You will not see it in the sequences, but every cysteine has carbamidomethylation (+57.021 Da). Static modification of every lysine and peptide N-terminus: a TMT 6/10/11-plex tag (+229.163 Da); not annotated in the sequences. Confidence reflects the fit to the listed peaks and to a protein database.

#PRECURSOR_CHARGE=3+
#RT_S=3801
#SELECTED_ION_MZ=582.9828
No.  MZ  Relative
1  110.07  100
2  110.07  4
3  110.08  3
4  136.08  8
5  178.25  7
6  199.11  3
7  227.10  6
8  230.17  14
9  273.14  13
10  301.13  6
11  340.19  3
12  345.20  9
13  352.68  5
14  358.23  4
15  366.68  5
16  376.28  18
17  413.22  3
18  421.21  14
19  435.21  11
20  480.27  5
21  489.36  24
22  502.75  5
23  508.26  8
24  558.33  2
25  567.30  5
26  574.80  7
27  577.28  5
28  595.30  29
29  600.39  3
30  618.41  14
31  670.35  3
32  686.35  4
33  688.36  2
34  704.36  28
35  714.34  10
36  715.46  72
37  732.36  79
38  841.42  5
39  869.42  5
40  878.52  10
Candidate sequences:
  DYSHHYPELK 99%
Mods: only the fixed ones; Precursor mass error: +7.0 ppm; Intensity explained: 89%; Bonds covered: 9 of 9; From protein: Alanine--tRNA ligase (alaS, Q24UT2); Organism: Desulfitobacterium hafniense
Ions assigned: 110.07 -> immonium H | 136.08 -> immonium Y | 199.11 -> int. PE-28 | 227.10 -> int. PE | 230.17 -> tag ion | 273.14 -> int. HY-28 | 301.13 -> int. HY | 340.19 -> int. PEL | 345.20 -> b1 | 358.23 -> y4^2+ | 366.68 -> b4^2+ | 376.28 -> y1 | 435.21 -> b5^2+ | 480.27 -> a2 | 489.36 -> y2 | 508.26 -> b2 | 567.30 -> a3 | 577.28 -> b3-18 | 595.30 -> b3 | 600.39 -> y3-18 | 618.41 -> y3 | 704.36 -> a4 | 714.34 -> b4-18 | 715.46 -> y4 | 732.36 -> b4 | 841.42 -> a5 | 869.42 -> b5 | 878.52 -> y5

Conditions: Organism(s): Desulfitobacterium hafniense DCB-2. Recorded for this sample: strain: DCB-2; material: cells; extract: OFF-Gel peptide fraction; fraction: 08. Digest: trypsin. The mass spectrometer used was Orbitrap Fusion Lumos, with HCD as the fragmentation method.